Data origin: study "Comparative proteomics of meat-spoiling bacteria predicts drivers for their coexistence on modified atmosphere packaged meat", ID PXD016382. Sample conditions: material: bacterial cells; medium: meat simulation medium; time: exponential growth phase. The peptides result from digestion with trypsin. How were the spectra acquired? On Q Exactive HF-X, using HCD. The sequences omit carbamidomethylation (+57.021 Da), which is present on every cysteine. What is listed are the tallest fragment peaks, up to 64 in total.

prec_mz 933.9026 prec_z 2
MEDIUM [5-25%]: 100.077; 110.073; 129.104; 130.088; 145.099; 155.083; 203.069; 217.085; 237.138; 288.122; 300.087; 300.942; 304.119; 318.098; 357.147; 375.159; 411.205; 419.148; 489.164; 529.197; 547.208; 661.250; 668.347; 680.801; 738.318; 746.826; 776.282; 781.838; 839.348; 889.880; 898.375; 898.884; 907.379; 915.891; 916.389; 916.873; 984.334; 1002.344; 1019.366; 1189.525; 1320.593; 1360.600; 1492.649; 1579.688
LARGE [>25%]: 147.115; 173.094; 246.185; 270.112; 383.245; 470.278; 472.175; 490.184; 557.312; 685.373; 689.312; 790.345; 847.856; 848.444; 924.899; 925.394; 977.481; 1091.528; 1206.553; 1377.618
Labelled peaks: [(147.12, "y1 +K"), (246.19, "y2 +V"), (383.25, "y3 +H"), (470.28, "y4 +S"), (557.31, "y5 +S"), (685.37, "y6 +Q"), (848.44, "y7 +Y"), (977.48, "y8 +E"), (1091.53, "y9 +N"), (1206.55, "y10 +D"), (1320.59, "y11 +N"), (1377.62, "y12 +G"), (689.31, "y12++"), (1492.65, "y13 +D"), (746.83, "y13++"), (1579.69, "y14 +S"), (790.35, "y14++"), (847.86, "y15++ +D"), (898.38, "y16++ +T"), (173.09, "b2 +AT"), (288.12, "b3 +D"), (375.16, "b4 +S"), (490.18, "b5 +D"), (547.21, "b6 +G"), (661.25, "b7 +N"), (776.28, "b8 +D"), (1019.37, "b10 +NE"), (129.10, "y1-H2O"), (130.09, "y1-NH3"), (668.35, "y6-NH3"), (1189.53, "y10-NH3"), (1360.60, "y12-NH3"), (680.80, "y12-NH3++"), (738.32, "y13-NH3++"), (781.84, "y14-NH3++"), (839.35, "y15-NH3++"), (889.88, "y16-NH3++"), (155.08, "b2-H2O"), (270.11, "b3-H2O"), (357.15, "b4-H2O"), (472.18, "b5-H2O"), (529.20, "b6-H2O"), (1002.34, "b10-NH3"), (145.10, "a2"), (924.90, "parent-H2O++"), (925.39, "parent-NH3++"), (203.07, "int DS"), (217.09, "int TD"), (237.14, "int HV"), (300.09, "int DSD-H2O"), (304.12, "int TDS"), (318.10, "int DSD"), (411.21, "int SSHV"), (419.15, "int TDSD"), (110.07, "H immonium"), (898.88, "y16++ M+1")]
Candidate sequences: {"ATDSDGNDNEYQSSHVK": "confident, 99%"}
PTMs: none | Monoisotopic mass: 1865.7664 Da | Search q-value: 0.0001 | Protein match: YopX protein domain-containing protein (RAK27_17645, A0AAW9KEC1) | Protein positions: 119-135 | Species: Carnobacterium maltaromaticum | Measured neutral mass: 1865.791 Da | Residues whose order the peaks leave open: none